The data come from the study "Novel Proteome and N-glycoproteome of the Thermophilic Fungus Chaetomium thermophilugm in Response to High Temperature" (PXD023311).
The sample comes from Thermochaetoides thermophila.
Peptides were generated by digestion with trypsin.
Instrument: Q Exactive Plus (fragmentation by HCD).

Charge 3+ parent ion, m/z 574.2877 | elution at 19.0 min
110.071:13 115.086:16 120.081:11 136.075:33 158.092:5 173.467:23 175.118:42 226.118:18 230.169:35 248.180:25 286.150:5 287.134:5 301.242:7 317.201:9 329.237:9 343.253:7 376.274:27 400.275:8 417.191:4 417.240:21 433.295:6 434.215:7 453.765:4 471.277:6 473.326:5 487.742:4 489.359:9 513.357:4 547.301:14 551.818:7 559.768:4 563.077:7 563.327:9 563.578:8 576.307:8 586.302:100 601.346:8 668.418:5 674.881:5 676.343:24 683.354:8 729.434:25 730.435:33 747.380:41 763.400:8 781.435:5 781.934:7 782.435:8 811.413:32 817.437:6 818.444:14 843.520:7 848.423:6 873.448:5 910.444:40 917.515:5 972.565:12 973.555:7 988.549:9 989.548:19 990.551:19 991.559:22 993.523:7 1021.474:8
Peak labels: [(136.075, "Imm-Y"), (158.092, "y1-NH3"), (175.118, "y1"), (226.118, "int PQ"), (230.169, "cleaved tag"), (286.150, "y2-NH3"), (317.201, "b1"), (417.191, "y3-NH3"), (434.215, "y3"), (471.277, "b3"), (547.301, "y4"), (559.768, "y9-NH3(2+)"), (586.302, "b4"), (676.343, "y5"), (683.354, "b5"), (747.380, "y6"), (811.413, "b6"), (910.444, "y7"), (1021.474, "y8-NH3")]
Leading candidate: (tmt)-SPGDPQYAEIMQR [confident, 99%]
Modified residues: a TMT 6/10/11-plex tag on the N-terminus
Error: -2.3 ppm
Intensity explained: 48%
Bond coverage: 10 of 12
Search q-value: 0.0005
From protein: Uroporphyrinogen decarboxylase (CTHT_0053660, G0SBI1)
Position in protein: 111-123